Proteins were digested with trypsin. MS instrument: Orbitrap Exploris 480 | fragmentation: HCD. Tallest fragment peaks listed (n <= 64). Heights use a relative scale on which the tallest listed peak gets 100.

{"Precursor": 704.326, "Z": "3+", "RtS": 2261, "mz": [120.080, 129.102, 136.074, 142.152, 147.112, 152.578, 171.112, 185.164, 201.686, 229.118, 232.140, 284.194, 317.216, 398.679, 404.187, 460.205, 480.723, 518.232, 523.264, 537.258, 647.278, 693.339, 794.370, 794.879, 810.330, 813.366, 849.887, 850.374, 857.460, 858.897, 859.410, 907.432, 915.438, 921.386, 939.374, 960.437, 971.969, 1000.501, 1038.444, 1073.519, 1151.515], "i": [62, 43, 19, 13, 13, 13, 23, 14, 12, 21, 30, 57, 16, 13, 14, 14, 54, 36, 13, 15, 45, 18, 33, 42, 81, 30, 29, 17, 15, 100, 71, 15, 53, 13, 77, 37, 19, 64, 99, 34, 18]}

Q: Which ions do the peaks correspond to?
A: 232.140 = y2 | 404.187 = y4 | 518.232 = y5 | 647.278 = y6 | 810.330 = y7 | 939.374 = y8 | 1038.444 = y9 | 1151.515 = y10 | 460.205 = b4 | 813.366 = b7 | 960.437 = b8 | 480.723 = b8^2+ | 1073.519 = b9 | 537.258 = b9^2+ | 398.679 = b7-NH3^2+ | 229.118 = int VE | 120.080 = F immonium | 136.074 = Y immonium

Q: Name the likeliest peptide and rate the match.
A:
1. SEKDPQQFIVEYENGDGR (0.99)

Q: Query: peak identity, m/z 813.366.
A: The signal at m/z 813.366 corresponds to b7, namely the first 7 residues (SEKDPQQ), charge 1+.

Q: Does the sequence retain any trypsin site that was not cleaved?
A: The enzyme failed to cut after K3, giving a count of 1.